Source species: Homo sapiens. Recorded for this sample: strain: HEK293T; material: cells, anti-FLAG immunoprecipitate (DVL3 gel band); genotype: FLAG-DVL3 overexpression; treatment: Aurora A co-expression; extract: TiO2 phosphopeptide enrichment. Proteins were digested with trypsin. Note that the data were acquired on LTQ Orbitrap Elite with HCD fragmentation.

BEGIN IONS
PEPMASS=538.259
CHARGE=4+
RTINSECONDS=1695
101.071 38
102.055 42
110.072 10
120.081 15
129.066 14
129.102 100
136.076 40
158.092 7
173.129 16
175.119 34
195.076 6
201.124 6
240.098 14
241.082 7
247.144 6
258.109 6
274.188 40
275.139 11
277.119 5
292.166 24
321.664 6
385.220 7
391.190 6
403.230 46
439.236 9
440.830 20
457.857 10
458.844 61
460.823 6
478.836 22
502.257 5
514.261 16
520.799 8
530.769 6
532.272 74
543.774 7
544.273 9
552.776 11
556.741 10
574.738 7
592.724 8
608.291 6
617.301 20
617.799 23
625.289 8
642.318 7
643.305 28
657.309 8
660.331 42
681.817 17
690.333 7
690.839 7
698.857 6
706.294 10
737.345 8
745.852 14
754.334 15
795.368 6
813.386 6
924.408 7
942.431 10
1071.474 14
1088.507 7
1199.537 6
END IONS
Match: YKFELQHGTEEQQEEVR 98%
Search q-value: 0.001
Taxon: Homo sapiens
Neutral mass: 2149.007 Da
Termini: one end was not made by the enzyme
Order taken from the database: Y1-K2, E4-G8
Fragment ions: y4 at 532.27; y3 at 403.23; imm(E) at 102.06; y5 at 660.33; y2 at 274.19; imm(Y) at 136.08; imm(Q) at 101.07; y1 at 175.12; y5-NH3 at 643.31; b2 at 292.17; b10^2+i at 617.80; b10^2 at 617.30; b11^2 at 681.82; y4-H2O at 514.26; imm(F) at 120.08; int(EQ-H2O) at 240.10; b12^2 at 745.85; b9^2 at 552.78; b2-NH3 at 275.14; imm(H) at 110.07; b9-H2O^2+i at 544.27; b3 at 439.24; y1-NH3 at 158.09; y3-H2O at 385.22; y5-H2O at 642.32; b9-H2O^2 at 543.77; b10-H2O^2 at 608.29; y5-H2O^2 at 321.66; int(EQ) at 258.11; b8^2 at 502.26; int(FE) at 277.12